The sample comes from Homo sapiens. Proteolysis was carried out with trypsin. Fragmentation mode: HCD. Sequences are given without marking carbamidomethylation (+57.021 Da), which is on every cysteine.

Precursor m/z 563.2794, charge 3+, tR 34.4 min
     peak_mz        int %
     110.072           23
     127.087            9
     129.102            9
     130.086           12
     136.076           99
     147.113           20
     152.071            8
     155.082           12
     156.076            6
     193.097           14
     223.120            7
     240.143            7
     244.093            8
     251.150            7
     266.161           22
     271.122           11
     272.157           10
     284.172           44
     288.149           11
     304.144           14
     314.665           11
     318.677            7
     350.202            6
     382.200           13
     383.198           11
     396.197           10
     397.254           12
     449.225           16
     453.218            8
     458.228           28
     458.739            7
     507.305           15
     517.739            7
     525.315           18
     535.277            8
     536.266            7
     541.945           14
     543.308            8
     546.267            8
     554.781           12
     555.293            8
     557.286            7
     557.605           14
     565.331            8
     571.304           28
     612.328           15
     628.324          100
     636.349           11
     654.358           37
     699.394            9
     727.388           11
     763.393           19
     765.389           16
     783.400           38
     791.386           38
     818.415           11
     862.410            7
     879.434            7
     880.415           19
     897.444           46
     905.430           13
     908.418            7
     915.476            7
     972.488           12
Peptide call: M[Oxidation]RPGLGYNEEQIHK
Certainty: 99%
Mods: oxidation on M1; Calculated monoisotopic mass: 1686.8148 Da; Intensity explained: 76%; Protein match: Inhibitor of nuclear factor kappa-B kinase subunit epsilon (IKBKE, Q14164); Measured neutral mass: 1686.816 Da; Order not fixed by the main ion series: M1-R2, P3-L5
Interpreted peaks:
ion	m/z
Imm-H	110.072
int PG-CO	127.087
y1-H2O	129.102
y1-NH3	130.086
Imm-Y	136.076
y1	147.113
int PG	155.082
int NE	244.093
int IH	251.150
y2-H2O	266.161
y2	284.172
b2	304.144
b6²⁺	314.665
y5-H2O²⁺	318.677
y6-H2O²⁺	383.198
b7²⁺	396.197
y3	397.254
y7²⁺	449.225
b8²⁺	453.218
y4-H2O	507.305
b9²⁺	517.739
y4	525.315
parent-CH4SO³⁺	541.945
a5	543.308
parent-NH3³⁺	557.605
b5	571.304
b6	628.324
y5-H2O	636.349
y5	654.358
b7-CH4SO	727.388
a7	763.393
y6-H2O	765.389
y6	783.400
b7	791.386
y7-H2O	879.434
y7-NH3	880.415
y7	897.444
b8	905.430